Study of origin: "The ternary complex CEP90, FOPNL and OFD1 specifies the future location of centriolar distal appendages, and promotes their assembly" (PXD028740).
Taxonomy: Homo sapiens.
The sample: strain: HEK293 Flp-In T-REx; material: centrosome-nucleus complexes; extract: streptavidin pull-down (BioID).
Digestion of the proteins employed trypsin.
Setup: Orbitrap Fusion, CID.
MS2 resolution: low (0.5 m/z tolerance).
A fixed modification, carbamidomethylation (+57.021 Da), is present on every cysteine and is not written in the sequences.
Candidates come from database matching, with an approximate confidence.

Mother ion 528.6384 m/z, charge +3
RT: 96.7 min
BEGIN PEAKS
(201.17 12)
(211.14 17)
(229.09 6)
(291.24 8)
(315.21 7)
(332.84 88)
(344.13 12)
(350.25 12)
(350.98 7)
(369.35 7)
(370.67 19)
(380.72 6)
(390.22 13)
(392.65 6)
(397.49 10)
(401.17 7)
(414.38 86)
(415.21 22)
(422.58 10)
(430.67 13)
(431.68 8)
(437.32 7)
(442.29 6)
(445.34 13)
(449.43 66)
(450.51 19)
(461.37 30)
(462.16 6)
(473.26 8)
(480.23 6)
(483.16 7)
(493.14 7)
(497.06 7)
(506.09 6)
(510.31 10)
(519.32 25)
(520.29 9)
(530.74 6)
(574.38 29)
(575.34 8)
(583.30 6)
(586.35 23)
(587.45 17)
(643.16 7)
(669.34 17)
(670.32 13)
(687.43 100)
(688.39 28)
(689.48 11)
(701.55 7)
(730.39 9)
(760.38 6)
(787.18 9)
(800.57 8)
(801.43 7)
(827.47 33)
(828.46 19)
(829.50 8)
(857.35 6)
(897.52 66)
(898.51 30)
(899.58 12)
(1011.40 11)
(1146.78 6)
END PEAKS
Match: NKDDLTPLLLAVSGK
Reliability: 99%
Modifications: none
Matched intensity: 39%
Bonds covered: 8 of 14
Taxon: Homo sapiens
Precursor neutral mass: 1582.893 Da
Peak identities:
291.24: y3 +SGK
390.22: y4 +V
461.37: y5 +A
574.38: y6 +L
687.43: y7 +L
800.57: y8 +L
473.26: b4
586.35: b5 +L
392.65: b7²⁺ +TP
506.09: b9²⁺ +LL
669.34: b6-H2O
344.13: y7²⁺ or b6²⁺
449.43: y9²⁺ or b8²⁺
897.52: b8 or y9
575.34: y6 isotope
688.39: y7 isotope